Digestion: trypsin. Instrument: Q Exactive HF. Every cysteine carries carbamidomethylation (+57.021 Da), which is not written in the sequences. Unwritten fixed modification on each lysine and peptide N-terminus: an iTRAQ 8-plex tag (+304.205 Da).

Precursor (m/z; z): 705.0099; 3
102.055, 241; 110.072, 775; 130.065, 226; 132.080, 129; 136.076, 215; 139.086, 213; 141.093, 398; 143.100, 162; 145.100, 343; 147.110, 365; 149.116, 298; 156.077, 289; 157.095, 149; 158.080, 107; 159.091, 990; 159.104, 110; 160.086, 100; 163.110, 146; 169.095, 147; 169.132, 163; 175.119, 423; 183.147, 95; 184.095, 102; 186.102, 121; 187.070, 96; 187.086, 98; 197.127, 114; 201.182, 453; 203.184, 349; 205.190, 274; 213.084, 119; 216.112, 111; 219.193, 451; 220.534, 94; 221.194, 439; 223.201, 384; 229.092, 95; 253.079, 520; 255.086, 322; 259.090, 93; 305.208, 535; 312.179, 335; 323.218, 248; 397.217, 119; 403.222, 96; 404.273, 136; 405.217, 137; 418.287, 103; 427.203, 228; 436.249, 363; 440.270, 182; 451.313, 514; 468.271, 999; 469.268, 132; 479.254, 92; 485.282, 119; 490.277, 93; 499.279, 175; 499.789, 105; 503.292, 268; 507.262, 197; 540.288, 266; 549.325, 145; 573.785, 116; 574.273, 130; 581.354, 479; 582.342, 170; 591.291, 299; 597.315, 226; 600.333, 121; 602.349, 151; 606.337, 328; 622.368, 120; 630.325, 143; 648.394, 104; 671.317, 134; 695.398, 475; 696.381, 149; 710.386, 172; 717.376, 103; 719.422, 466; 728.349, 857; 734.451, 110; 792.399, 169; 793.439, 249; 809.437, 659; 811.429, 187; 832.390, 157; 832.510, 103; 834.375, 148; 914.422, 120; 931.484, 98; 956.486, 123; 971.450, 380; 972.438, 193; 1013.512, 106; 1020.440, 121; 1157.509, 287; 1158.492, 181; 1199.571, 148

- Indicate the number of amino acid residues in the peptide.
  It has 15 residues.

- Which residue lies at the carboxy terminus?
  H (histidine).

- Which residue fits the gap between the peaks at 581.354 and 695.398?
  The step is 114.044; asparagine (N) has residue mass 114.043 and matches it.

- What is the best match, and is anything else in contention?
  YLNNFGEGWGMIDRH
Match probability: 99%
Competing matches: nothing close

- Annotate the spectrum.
  102.055 -> immonium E, 110.072 -> immonium H, 136.076 -> immonium Y, 156.077 -> y1, 159.091 -> immonium W, 312.179 -> y2, 427.203 -> y3, 440.270 -> a1, 468.271 -> b1, 540.288 -> y4, 581.354 -> b2, 671.317 -> y5, 695.398 -> b3, 728.349 -> y6, 809.437 -> b4, 914.422 -> y7, 971.450 -> y8, 1013.512 -> b6, 1157.509 -> y10, 1199.571 -> b8

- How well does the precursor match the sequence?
  Theory gives m/z 705.0124; the error is then -3.6 ppm.